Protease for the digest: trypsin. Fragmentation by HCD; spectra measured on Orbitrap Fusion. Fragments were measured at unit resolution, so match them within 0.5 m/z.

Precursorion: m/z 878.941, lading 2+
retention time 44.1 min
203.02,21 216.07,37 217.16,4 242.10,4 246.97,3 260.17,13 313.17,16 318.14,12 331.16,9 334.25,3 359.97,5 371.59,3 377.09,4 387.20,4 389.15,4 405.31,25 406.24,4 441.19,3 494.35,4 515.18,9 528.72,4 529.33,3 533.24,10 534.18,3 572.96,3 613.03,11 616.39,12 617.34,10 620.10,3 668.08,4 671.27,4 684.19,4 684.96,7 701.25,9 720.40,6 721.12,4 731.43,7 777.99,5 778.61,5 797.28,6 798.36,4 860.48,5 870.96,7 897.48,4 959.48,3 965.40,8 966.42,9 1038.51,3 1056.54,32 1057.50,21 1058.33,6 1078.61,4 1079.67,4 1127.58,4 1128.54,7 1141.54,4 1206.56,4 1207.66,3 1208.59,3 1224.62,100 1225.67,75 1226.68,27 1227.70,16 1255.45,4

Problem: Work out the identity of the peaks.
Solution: y2 +LK 260.17 | y3 +E 389.15 | y5 +NL 616.39 | y6 +D 731.43 | y7 +E 860.48 | y8 +V 959.48 | y9 +P 1056.54 | y10 +A 1127.58 | y11 +P 1224.62 | y11^2 613.03 | y13^2 +SK 720.40 | y14^2 +D 777.99 | b2 +AM 203.02 | b3 +D 318.14 | b4 +S 405.31 | b5 +K 533.24 | b7 +PA 701.25 | b8 +P 798.36 | b9 +V 897.48 | b11 +ED 1141.54 | b12 +N 1255.45 | y2-18 242.10 | y9-18 1038.51 | y11-18 1206.56 | b4-18 387.20 | b5-18 515.18 | a4 377.09 | b4 iso1 406.24 | b5 iso1 534.18 | y9 iso1 1057.50 | y11 iso1 1225.67

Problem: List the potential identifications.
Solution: AMDSKPAPVEDNLELK
ID confidence: confident, 99%

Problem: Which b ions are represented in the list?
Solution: b2, b3, b4, b5, b7, b8, b9, b11 and b12.